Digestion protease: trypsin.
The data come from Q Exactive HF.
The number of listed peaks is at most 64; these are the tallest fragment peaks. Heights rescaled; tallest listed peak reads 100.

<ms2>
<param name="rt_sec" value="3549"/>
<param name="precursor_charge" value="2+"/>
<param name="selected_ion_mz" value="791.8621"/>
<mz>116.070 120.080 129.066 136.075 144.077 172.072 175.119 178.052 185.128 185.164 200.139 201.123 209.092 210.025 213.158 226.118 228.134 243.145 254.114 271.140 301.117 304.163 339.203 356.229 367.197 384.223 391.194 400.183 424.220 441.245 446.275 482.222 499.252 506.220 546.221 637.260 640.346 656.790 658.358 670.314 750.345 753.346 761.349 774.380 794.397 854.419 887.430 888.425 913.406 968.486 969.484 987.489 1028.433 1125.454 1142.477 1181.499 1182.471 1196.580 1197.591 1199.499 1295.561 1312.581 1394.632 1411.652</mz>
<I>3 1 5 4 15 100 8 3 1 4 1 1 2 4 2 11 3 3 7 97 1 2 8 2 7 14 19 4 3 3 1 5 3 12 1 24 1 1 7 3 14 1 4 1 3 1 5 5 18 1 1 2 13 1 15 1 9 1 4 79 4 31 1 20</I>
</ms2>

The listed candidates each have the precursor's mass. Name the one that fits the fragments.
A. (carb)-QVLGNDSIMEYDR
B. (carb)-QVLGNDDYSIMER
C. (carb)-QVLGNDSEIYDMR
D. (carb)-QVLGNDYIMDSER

D

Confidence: good, 85%
Fragment matches: 136.08 = imm Y, 144.08 = a1, 172.07 = b1, 175.12 = y1, 185.16 = internal-VL-CO, 213.16 = internal-VL, 243.15 = a2, 254.11 = b2-NH3, 271.14 = b2, 304.16 = y2, 356.23 = a3, 367.20 = b3-NH3, 384.22 = b3, 391.19 = y3, 400.18 = internal-LGND, 424.22 = b4-NH3, 441.25 = b4, 506.22 = y4, 637.26 = y5, 656.79 = y11 2+, 670.31 = b6, 750.35 = y6, 913.41 = y7, 1028.43 = y8, 1125.45 = y9-NH3, 1142.48 = y9, 1182.47 = y10-NH3, 1199.50 = y10, 1295.56 = y11-NH3, 1312.58 = y11, 1394.63 = y12-NH3, 1411.65 = y12